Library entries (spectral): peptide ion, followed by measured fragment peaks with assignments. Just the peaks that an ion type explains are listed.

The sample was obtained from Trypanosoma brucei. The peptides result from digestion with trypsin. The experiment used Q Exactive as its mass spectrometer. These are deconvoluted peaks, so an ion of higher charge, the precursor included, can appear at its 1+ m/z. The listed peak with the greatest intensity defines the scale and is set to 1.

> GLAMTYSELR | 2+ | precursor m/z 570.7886
136.076: 0.47 = imm Y
143.118: 0.57 = a2
171.113: 0.52 = b2
175.120: 0.32 = y1
242.150: 0.37 = b3
504.278: 0.20 = y4
667.341: 0.47 = y5
768.390: 1.00 = y6
899.430: 0.45 = y7
970.470: 0.49 = y8
Match confidence: confident

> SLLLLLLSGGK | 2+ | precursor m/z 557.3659
129.102: 0.15 = y1-H2O
173.129: 1.00 = a2
199.181: 0.36 = int. LL-CO
201.124: 0.82 = b2
227.174: 0.11 = int. LL
314.207: 0.29 = b3
340.260: 0.10 = int. LLL
348.189: 0.43 = y4
427.289: 0.06 = b4
461.269: 0.36 = y5
574.356: 0.37 = y6
687.440: 0.73 = y7
800.521: 0.46 = y8
913.610: 0.24 = y9
Match confidence: confident

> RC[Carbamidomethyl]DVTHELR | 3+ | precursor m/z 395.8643
102.056: 0.11 = imm E
110.072: 0.73 = imm H
112.087: 0.06 = imm R-NH3
158.092: 0.06 = y1-NH3
175.119: 0.30 = y1
239.114: 0.07 = int. TH
288.203: 0.35 = y2
316.645: 0.05 = b5 2+
317.141: 0.05 = b2
399.238: 0.05 = y3-H2O
417.246: 0.49 = y3
432.166: 0.84 = b3
503.241: 0.13 = a4
531.235: 0.31 = b4
554.305: 1.00 = y4
604.290: 0.07 = a5
614.267: 0.15 = b5-H2O
632.284: 0.25 = b5
655.354: 0.29 = y5
741.347: 0.06 = a6
751.336: 0.06 = b6-H2O
769.343: 0.07 = b6
1185.578: 0.79 = parent
Match confidence: confident

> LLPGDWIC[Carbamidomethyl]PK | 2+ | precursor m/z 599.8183
127.087: 0.07 = int. PG-CO
129.103: 0.20 = y1-H2O
130.086: 0.10 = y1-NH3
147.113: 0.10 = y1
155.082: 0.11 = int. PG
159.092: 0.09 = imm W
199.181: 0.34 = a2
227.176: 0.09 = b2
244.166: 0.14 = y2
270.109: 0.11 = int. PGD
404.196: 0.15 = y3
456.190: 0.07 = int. PGDW
569.274: 0.07 = int. PGDWI
703.360: 0.14 = y5
818.389: 0.11 = y6
875.408: 0.34 = y7
972.461: 1.00 = y8
Match confidence: confident

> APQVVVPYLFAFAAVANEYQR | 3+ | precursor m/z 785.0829
101.072: 0.03 = imm Q
120.081: 1.00 = imm F
136.076: 0.10 = imm Y
158.092: 0.02 = y1-NH3
175.120: 0.13 = y1
191.118: 0.03 = int. FA-CO
219.113: 0.06 = int. FA
226.120: 0.03 = int. PQ
466.241: 0.03 = y3
495.294: 0.12 = b5
594.360: 0.11 = b6
709.326: 0.25 = y5
780.363: 0.44 = y6
854.469: 0.12 = b8
879.427: 0.22 = y7
950.469: 0.33 = y8
967.550: 0.37 = b9
1021.504: 0.17 = y9
1185.666: 0.26 = b11
Match confidence: confident

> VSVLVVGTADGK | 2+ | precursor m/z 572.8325
129.103: 0.70 = y1-H2O
130.087: 0.19 = y1-NH3
147.113: 0.31 = y1
169.097: 0.25 = b2-H2O
187.108: 0.34 = b2
204.135: 0.26 = y2
268.166: 0.74 = b3-H2O
286.177: 0.26 = b3
399.261: 0.24 = b4
548.269: 0.78 = y6
647.337: 1.00 = y7
746.404: 0.87 = y8
859.492: 0.52 = y9
Match confidence: confident